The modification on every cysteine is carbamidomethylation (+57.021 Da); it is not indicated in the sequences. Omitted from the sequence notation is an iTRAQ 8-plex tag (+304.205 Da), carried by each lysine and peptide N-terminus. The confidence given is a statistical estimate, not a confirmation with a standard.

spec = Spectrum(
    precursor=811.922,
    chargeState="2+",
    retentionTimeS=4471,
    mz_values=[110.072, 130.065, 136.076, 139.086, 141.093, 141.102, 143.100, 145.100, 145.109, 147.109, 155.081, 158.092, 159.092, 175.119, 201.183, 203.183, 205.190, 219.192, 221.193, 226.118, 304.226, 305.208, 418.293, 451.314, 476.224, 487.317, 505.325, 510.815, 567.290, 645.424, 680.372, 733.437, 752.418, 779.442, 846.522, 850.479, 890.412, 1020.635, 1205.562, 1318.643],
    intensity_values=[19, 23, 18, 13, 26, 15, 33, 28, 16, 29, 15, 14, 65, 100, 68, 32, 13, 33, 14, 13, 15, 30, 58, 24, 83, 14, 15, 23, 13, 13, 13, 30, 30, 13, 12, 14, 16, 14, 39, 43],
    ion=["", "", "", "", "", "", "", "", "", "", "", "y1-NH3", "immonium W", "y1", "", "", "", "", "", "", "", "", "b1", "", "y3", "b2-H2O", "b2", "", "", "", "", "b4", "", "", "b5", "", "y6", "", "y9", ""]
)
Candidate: LSVEIWDWDR 0.99
Modified residues: only the fixed ones | Cleavages seen: 6 of 9 | Source protein: Protein kinase C alpha type (PRKCA, P17252) | Species: Homo sapiens | Measured neutral mass: 1621.829 Da | Residues the ladder does not order: V3-E4, W6-D7, W8-D9

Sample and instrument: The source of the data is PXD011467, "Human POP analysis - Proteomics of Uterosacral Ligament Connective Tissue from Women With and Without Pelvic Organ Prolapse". The sample originates from Homo sapiens. Sample details: material: uterosacral ligament connective tissue. Protein cleavage by trypsin. Instrument used: Q Exactive.